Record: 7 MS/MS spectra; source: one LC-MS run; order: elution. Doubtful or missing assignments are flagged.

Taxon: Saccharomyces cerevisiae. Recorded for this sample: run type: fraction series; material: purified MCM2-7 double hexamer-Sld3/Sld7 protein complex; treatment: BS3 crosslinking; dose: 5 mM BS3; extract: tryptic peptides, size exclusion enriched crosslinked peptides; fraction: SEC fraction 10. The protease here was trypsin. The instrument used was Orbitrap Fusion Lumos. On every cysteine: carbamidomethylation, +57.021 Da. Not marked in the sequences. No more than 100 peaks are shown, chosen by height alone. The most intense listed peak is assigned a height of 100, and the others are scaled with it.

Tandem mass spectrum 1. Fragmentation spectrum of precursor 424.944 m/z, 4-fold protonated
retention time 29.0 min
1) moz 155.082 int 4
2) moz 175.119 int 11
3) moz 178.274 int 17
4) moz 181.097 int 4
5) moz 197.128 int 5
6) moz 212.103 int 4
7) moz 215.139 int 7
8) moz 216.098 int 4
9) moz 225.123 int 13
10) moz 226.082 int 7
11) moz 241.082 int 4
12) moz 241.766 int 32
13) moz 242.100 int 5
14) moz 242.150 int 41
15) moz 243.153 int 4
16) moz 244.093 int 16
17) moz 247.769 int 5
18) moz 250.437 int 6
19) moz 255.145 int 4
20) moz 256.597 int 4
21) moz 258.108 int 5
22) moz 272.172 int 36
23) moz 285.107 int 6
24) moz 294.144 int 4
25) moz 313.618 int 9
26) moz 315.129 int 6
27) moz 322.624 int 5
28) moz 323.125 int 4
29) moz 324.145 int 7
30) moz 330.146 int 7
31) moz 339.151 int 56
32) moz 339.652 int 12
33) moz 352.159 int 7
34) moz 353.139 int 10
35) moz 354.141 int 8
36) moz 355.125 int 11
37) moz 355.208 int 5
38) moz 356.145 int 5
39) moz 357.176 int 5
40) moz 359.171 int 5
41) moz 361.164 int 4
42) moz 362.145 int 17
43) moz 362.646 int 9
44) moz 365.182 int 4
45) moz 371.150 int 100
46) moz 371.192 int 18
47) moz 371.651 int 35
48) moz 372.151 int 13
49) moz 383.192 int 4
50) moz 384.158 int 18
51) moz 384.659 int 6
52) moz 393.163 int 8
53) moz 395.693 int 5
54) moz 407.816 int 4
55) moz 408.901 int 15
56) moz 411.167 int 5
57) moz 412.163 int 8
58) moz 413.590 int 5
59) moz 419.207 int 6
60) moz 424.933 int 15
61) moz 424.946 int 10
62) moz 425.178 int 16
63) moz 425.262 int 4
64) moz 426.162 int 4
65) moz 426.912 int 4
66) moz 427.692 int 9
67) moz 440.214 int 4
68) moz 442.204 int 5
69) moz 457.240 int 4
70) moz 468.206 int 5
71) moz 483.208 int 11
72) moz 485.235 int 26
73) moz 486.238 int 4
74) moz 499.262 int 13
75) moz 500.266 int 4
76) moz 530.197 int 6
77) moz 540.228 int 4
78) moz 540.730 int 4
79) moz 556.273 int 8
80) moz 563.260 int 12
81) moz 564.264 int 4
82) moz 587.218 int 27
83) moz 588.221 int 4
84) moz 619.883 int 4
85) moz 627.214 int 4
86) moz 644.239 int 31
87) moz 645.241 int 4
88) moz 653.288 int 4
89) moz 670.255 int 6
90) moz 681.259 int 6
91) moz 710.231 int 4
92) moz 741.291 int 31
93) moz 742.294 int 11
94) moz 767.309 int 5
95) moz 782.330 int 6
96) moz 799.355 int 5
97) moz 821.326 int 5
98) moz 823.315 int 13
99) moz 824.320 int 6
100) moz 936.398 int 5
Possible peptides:
* IQENANEIPTGSM(+15.99)PR, carrying an aluminium ion in place of three protons (+23.958 Da) at an undetermined site	fairly high
Explained peaks:
175.119: y1
272.172: y2
419.207: y3
563.260: y5
242.150: b2
371.192: b3
485.235: b4
556.273: b5
823.315: b7
936.398: b8
255.145: y2-NH3
355.208: y3-CH4SO
499.262: y5-CH4SO
324.145: y6-NH3++
225.123: b2-NH3
468.206: b4-NH3
653.288: b6-NH3
457.240: a4
424.946: precursor++++
315.129: int(ENA)
354.141: int(QEN-H2O)
372.151: int(QEN)
243.153: b2 13C
486.238: b4 13C
500.266: y5-CH4SO 13C
564.264: y5 13C
824.320: b7 13C

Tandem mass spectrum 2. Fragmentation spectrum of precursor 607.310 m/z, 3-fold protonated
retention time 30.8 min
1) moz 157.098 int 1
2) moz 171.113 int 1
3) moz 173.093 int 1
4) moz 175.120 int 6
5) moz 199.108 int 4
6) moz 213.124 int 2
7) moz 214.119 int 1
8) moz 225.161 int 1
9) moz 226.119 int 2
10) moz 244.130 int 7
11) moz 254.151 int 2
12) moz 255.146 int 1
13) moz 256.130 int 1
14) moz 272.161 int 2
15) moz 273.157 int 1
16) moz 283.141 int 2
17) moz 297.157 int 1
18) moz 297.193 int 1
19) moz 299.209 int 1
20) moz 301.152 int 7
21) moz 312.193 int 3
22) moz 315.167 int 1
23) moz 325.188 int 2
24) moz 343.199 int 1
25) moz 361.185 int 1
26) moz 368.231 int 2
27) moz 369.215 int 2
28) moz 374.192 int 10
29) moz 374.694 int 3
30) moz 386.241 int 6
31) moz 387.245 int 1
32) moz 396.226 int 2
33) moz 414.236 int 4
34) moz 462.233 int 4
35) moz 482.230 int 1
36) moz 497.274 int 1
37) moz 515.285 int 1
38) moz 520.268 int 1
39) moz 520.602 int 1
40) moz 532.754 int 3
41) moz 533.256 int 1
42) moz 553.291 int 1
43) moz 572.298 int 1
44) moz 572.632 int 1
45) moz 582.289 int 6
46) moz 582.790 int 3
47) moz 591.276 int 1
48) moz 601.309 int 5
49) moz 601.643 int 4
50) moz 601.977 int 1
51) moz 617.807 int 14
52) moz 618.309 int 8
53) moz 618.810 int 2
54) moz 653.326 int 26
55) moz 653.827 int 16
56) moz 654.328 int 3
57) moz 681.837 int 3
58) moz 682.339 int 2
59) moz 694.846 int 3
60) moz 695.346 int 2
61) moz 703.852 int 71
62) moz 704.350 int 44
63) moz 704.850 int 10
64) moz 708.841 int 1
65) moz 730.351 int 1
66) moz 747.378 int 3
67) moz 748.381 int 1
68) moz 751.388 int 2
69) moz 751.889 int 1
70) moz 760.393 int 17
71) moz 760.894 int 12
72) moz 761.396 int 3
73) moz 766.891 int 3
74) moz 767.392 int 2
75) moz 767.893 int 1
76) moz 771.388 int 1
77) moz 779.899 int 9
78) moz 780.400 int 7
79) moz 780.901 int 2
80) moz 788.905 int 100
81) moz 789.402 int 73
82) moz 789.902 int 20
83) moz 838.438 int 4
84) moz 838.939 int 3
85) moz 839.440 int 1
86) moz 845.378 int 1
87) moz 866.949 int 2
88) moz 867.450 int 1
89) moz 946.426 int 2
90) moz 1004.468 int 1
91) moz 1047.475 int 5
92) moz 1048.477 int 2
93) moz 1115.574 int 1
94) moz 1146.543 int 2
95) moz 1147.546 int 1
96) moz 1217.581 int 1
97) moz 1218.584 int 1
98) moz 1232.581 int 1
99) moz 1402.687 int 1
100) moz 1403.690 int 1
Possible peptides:
* SGVGLTAAVTTDRETGER	high
Explained peaks:
175.120: y1
361.185: y3
462.233: y4
591.276: y5
747.378: y6
374.192: y6++
482.230: y8++
532.754: y9++
582.289: y10++
617.807: y11++
653.326: y12++
703.852: y13++
760.393: y14++
788.905: y15++
838.438: y16++
866.949: y17++
244.130: b3
301.152: b4
414.236: b5
515.285: b6
730.351: y6-NH3
845.378: y7-NH3
946.426: y8-NH3
1047.475: y9-NH3
1146.543: y10-NH3
1217.581: y11-NH3
694.846: y13-H2O++
751.388: y14-H2O++
779.899: y15-H2O++
226.119: b3-H2O
283.141: b4-H2O
396.226: b5-H2O
497.274: b6-H2O
273.157: a4
386.241: a5
601.309: precursor-H2O+++
157.098: int(GV)
171.113: int(GL)
173.093: int(TA)
214.119: int(GVG)
254.151: int(GLT-H2O)
272.161: int(GLT)
343.199: int(GLTA)
374.694: y6++ 13C
387.245: a5 13C
533.256: y9++ 13C
582.790: y10++ 13C
601.643: precursor-H2O+++ 13C
601.977: precursor-H2O+++ 13C2
618.309: y11++ 13C
618.810: y11++ 13C2
653.827: y12++ 13C
654.328: y12++ 13C2
695.346: y13-H2O++ 13C
704.350: y13++ 13C
704.850: y13++ 13C2
748.381: y6 13C
751.889: y14-H2O++ 13C
760.894: y14++ 13C
761.396: y14++ 13C2
780.400: y15-H2O++ 13C
780.901: y15-H2O++ 13C2
789.402: y15++ 13C
789.902: y15++ 13C2
838.939: y16++ 13C
839.440: y16++ 13C2
867.450: y17++ 13C
1048.477: y9-NH3 13C
1147.546: y10-NH3 13C
1218.584: y11-NH3 13C

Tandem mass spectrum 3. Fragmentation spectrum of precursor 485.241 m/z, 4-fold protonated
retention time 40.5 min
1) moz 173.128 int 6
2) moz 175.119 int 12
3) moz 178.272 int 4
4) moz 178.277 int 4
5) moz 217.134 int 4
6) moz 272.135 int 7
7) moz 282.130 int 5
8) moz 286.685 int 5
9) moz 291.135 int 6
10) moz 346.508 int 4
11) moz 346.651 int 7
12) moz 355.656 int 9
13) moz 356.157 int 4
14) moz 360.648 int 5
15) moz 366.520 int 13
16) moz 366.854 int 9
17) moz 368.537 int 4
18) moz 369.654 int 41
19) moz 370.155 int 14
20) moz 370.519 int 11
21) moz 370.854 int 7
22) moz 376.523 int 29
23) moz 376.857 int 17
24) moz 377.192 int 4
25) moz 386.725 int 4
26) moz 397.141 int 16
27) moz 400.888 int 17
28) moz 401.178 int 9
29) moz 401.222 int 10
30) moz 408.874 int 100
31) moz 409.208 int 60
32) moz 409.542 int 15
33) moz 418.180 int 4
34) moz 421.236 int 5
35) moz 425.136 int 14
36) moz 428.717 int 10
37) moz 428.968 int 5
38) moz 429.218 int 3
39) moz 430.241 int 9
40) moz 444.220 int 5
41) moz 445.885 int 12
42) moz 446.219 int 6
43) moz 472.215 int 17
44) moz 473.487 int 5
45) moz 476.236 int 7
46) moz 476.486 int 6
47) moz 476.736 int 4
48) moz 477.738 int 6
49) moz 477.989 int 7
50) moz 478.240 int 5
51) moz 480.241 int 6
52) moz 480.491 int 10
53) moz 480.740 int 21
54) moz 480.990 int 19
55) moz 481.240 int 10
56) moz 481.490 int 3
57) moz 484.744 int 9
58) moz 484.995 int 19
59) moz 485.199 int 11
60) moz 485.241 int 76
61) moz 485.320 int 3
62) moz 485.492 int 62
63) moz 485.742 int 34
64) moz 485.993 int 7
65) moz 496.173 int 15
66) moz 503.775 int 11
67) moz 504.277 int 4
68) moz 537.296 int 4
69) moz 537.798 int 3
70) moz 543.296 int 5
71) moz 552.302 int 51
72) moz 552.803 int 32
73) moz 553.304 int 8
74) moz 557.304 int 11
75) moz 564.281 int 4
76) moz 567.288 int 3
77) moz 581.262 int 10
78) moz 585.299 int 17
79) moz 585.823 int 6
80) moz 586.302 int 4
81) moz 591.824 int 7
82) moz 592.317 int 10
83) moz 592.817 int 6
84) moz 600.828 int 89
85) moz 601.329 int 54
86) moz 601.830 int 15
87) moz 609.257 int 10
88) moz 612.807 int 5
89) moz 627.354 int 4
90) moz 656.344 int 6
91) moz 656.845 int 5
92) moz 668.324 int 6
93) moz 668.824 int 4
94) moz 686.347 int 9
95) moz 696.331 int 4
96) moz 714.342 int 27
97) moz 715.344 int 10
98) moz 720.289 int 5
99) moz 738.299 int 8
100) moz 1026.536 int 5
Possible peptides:
* RDEAIEPPFSAEQLRR plus an aluminium ion in place of three protons (+23.958 Da), site not determined	fairly high
Explained peaks:
175.119: y1
286.685: y4++
386.725: y6++
430.241: y7++
503.775: y8++
552.302: y9++
368.537: y9+++
600.828: y10++
400.888: y10+++
446.219: y15++++
272.135: b2
401.178: b3
472.215: b4
585.299: b5
738.299: b6
369.654: b6++
418.180: b7++
421.236: y7-H2O++
543.296: y9-H2O++
591.824: y10-H2O++
592.317: y10-NH3++
668.324: y11-H2O++
567.288: b5-H2O
720.289: b6-H2O
360.648: b6-H2O++
444.220: a4
557.304: a5
480.740: precursor-H2O++++
485.241: precursor++++
370.155: b6++ 13C
401.222: y10+++ 13C
480.990: precursor-H2O++++ 13C
481.240: precursor-H2O++++ 13C2
481.490: precursor-H2O++++ 13C3
485.492: precursor++++ 13C
485.742: precursor++++ 13C2
485.993: precursor++++ 13C3
504.277: y8++ 13C
552.803: y9++ 13C
553.304: y9++ 13C2
586.302: b5 13C
592.817: y10-NH3++ 13C
601.329: y10++ 13C
601.830: y10++ 13C2
668.824: y11-H2O++ 13C

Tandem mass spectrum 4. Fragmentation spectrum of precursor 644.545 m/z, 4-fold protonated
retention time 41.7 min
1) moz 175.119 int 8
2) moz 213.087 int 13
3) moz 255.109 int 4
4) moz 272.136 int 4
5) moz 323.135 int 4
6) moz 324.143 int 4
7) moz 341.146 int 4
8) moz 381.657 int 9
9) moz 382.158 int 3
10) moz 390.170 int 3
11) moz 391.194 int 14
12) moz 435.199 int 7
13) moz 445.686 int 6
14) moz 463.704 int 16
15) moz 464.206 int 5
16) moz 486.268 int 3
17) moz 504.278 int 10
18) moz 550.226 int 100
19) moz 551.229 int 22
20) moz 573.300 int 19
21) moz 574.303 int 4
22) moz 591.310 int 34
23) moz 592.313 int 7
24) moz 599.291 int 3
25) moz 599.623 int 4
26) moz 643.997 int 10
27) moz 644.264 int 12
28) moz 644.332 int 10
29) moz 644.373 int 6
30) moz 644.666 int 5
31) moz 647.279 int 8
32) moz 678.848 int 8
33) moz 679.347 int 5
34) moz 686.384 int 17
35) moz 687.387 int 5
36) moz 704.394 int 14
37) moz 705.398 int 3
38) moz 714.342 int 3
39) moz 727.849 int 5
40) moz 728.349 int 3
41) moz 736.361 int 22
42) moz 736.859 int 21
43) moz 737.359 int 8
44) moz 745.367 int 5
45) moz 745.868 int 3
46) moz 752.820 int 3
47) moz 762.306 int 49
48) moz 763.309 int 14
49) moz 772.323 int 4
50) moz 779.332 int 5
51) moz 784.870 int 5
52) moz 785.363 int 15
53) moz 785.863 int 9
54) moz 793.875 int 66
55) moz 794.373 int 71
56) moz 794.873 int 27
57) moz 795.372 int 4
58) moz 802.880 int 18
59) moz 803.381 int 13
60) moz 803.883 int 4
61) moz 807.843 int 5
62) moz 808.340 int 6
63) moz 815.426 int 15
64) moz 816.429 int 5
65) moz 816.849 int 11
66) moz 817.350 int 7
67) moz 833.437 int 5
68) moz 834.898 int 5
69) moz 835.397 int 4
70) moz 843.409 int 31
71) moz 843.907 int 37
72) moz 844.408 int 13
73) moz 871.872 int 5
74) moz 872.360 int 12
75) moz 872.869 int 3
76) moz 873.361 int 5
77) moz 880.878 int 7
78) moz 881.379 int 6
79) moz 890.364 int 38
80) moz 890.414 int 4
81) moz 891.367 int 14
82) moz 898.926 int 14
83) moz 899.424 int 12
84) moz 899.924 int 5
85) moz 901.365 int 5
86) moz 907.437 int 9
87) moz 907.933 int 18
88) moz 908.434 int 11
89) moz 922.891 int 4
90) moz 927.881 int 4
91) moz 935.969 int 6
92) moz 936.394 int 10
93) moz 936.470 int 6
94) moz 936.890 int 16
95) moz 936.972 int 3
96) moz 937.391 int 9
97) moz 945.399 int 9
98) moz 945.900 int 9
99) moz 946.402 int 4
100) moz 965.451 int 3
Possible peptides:
* DRYDPDQVDDRE(-18.01)QQELSLSER	very low
* DRYDPDQVDD(-18.01)REQQELSLSER	very low
* DRYDPDQVDDREQQE(-18.01)LSLSER	very low
* DRYDPDQVDDREQQELS(-18.01)LSER	very low
Explained peaks under the best match:
175.119: y1
391.194: y3
504.278: y4
591.310: y5
704.394: y6
833.437: y7
678.848: y11++
736.361: y12++
793.875: y13++
843.409: y14++
907.437: y15++
272.136: b2
435.199: b3
550.226: b4
647.279: b5
324.143: b5++
762.306: b6
381.657: b6++
890.364: b7
445.686: b7++
807.843: b13++
871.872: b14++
936.394: b15++
486.268: y4-H2O
573.300: y5-H2O
686.384: y6-H2O
815.426: y7-H2O
727.849: y12-NH3++
784.870: y13-H2O++
785.363: y13-NH3++
834.898: y14-NH3++
898.926: y15-NH3++
255.109: b2-NH3
872.360: b7-H2O
927.881: b15-NH3++
213.087: int(DP)
341.146: int(PDQ)
382.158: b6++ 13C
551.229: b4 13C
574.303: y5-H2O 13C
592.313: y5 13C
679.347: y11++ 13C
687.387: y6-H2O 13C
705.398: y6 13C
728.349: y12-NH3++ 13C
736.859: y12++ 13C
737.359: y12++ 13C2
763.309: b6 13C
785.863: y13-NH3++ 13C
794.373: y13++ 13C
794.873: y13++ 13C2
795.372: y13++ 13C3
808.340: b13++ 13C
816.429: y7-H2O 13C
835.397: y14-NH3++ 13C
843.907: y14++ 13C
844.408: y14++ 13C2
873.361: b7-H2O 13C
891.367: b7 13C
899.424: y15-NH3++ 13C
899.924: y15-NH3++ 13C2
907.933: y15++ 13C
908.434: y15++ 13C2
936.890: b15++ 13C
937.391: b15++ 13C2

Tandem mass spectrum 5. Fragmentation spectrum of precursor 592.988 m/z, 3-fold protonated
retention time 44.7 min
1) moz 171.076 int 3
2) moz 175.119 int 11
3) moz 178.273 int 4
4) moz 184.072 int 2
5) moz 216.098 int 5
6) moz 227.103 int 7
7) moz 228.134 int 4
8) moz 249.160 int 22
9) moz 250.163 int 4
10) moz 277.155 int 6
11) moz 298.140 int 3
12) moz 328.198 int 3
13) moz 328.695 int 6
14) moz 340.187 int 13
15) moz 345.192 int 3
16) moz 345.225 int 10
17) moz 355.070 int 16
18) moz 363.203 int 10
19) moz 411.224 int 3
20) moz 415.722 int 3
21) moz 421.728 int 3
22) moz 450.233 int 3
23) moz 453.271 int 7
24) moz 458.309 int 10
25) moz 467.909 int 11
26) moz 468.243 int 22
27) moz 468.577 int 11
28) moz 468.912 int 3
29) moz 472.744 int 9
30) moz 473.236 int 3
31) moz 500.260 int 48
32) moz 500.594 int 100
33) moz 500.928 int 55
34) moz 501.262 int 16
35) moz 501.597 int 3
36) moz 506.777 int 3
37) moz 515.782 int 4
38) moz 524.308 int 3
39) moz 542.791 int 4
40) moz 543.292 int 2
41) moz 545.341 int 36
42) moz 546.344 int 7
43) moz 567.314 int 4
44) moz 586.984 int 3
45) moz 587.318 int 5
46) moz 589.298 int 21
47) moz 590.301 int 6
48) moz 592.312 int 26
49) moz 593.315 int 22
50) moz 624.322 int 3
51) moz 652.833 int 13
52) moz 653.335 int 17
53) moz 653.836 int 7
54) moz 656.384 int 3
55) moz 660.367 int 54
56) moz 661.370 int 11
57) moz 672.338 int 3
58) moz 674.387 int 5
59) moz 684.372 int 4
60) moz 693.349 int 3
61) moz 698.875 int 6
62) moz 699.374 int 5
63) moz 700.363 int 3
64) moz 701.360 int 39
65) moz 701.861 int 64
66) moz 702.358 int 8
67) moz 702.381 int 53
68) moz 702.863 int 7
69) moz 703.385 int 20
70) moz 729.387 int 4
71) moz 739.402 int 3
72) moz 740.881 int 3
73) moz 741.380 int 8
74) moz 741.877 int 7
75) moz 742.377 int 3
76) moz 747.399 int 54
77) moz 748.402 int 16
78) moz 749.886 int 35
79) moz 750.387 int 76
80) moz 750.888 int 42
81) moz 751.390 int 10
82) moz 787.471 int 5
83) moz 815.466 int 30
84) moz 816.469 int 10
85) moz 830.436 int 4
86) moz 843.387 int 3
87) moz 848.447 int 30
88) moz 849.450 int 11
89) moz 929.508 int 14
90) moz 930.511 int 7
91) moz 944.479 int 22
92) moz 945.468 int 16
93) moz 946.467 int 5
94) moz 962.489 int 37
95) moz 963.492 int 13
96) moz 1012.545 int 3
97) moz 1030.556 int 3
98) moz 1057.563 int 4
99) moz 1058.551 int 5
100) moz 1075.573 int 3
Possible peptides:
* KYAPELLNTSDSLK(+42.01)R	fairly high
Explained peaks:
175.119: y1
345.225: y2
458.309: y3
545.341: y4
660.367: y5
747.399: y6
848.447: y7
962.489: y8
1075.573: y9
363.203: b3
589.298: b5
702.381: b6
815.466: b7
929.508: b8
1030.556: b9
515.782: b9++
328.198: y2-NH3
729.387: y6-H2O
830.436: y7-H2O
415.722: y7-H2O++
944.479: y8-H2O
945.468: y8-NH3
472.744: y8-H2O++
473.236: y8-NH3++
1057.563: y9-H2O
1058.551: y9-NH3
698.875: y12-H2O++
345.192: b3-H2O
684.372: b6-H2O
1012.545: b9-H2O
506.777: b9-H2O++
674.387: a6
787.471: a7
586.984: precursor-H2O+++
587.318: precursor-NH3+++
216.098: int(NT)
227.103: int(PE)
228.134: int(LN)
298.140: int(APE)
340.187: int(PEL)
411.224: int(APEL)
453.271: int(PELL)
567.314: int(PELLN)
546.344: y4 13C
590.301: b5 13C
661.370: y5 13C
699.374: y12-H2O++ 13C
703.385: b6 13C
748.402: y6 13C
816.469: b7 13C
849.450: y7 13C
930.511: b8 13C
946.467: y8-NH3 13C
963.492: y8 13C

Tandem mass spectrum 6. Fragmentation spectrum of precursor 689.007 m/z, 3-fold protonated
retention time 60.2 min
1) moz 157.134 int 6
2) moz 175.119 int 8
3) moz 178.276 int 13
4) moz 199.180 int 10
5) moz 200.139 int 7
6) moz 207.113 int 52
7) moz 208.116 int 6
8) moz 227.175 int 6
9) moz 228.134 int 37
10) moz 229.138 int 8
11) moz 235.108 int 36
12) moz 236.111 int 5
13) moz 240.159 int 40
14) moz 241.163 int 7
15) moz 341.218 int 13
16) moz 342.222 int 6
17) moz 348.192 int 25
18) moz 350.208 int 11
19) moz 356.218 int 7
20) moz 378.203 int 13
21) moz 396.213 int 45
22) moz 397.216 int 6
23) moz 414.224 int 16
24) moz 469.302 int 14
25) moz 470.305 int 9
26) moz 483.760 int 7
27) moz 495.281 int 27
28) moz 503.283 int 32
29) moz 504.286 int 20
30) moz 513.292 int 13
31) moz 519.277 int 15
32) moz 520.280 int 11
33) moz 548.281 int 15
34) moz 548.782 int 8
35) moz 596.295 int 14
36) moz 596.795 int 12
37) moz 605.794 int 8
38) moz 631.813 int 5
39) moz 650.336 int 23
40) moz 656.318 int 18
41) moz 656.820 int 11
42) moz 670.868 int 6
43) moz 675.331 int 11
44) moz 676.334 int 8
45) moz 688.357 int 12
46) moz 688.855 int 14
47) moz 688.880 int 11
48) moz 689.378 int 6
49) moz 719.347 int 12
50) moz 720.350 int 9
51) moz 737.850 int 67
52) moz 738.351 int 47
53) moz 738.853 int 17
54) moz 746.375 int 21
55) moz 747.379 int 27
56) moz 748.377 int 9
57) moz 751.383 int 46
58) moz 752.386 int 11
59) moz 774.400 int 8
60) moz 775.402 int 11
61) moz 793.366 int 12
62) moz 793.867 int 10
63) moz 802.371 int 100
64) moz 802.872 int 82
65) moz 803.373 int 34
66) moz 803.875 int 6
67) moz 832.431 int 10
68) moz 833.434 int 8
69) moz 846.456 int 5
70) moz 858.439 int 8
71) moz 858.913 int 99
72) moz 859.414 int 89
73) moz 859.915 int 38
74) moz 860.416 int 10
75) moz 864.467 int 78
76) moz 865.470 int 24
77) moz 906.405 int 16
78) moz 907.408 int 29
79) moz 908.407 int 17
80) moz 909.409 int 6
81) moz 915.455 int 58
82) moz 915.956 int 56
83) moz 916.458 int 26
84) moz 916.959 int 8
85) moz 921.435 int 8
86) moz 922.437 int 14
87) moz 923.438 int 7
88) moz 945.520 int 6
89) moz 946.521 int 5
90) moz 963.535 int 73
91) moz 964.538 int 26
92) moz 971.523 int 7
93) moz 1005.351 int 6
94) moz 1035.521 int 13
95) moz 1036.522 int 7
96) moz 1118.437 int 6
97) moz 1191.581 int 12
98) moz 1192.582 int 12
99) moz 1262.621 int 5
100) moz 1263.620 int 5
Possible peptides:
* SFLLEYTDETGRSVYGAR via the M+1 peak	high
Explained peaks:
175.119: y1
483.760: y9++
548.281: y10++
605.794: y11++
656.318: y12++
737.850: y13++
802.371: y14++
858.913: y15++
915.455: y16++
235.108: b2
348.192: b3
396.213: y7-NH3++
793.366: y14-H2O++
207.113: a2
356.218: int(LLE)
503.283: int(FLLE)
519.277: int(LLEY)
208.116: a2 13C
236.111: b2 13C
504.286: int(FLLE) 13C
520.280: int(LLEY) 13C
548.782: y10++ 13C
656.820: y12++ 13C
738.351: y13++ 13C
738.853: y13++ 13C2
793.867: y14-H2O++ 13C
802.872: y14++ 13C
803.373: y14++ 13C2
803.875: y14++ 13C3
859.414: y15++ 13C
859.915: y15++ 13C2
860.416: y15++ 13C3
915.956: y16++ 13C
916.458: y16++ 13C2
916.959: y16++ 13C3

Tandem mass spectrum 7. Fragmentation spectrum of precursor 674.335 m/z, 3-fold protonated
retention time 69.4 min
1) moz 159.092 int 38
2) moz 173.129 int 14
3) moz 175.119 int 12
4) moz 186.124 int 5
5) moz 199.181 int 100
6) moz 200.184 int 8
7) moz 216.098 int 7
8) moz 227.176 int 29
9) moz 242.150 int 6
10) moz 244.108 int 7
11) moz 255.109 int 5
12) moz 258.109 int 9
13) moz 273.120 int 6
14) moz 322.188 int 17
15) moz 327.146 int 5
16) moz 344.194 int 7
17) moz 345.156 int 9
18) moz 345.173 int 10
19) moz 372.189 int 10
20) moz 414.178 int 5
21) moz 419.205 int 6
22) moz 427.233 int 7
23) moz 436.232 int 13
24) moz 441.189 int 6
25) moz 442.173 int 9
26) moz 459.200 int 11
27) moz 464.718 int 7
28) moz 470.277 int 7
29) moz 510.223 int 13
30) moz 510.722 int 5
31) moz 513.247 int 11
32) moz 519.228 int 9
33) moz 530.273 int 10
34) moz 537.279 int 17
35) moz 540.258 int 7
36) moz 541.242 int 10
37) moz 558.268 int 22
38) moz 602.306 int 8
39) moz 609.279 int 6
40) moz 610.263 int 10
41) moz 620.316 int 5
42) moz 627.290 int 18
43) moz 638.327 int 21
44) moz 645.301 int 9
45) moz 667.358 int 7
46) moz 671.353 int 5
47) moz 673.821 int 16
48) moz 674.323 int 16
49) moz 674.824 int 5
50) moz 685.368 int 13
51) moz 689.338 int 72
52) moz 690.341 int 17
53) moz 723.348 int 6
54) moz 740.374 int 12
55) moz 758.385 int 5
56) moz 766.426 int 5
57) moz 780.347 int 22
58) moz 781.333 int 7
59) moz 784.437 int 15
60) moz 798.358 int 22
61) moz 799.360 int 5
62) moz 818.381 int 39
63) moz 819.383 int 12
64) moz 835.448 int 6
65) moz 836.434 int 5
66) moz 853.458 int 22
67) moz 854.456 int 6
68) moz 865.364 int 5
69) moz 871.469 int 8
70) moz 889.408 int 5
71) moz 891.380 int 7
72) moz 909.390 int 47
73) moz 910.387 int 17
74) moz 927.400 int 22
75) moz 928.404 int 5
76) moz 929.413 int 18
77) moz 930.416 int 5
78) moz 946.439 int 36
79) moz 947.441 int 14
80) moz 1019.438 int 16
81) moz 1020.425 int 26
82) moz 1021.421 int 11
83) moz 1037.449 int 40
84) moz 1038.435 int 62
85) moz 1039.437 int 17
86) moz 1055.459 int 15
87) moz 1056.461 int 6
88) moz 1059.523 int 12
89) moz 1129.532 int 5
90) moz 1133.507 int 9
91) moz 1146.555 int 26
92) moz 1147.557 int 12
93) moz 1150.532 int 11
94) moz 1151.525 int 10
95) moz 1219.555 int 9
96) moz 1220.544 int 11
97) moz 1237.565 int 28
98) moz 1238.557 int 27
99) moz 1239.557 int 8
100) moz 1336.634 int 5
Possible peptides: unknown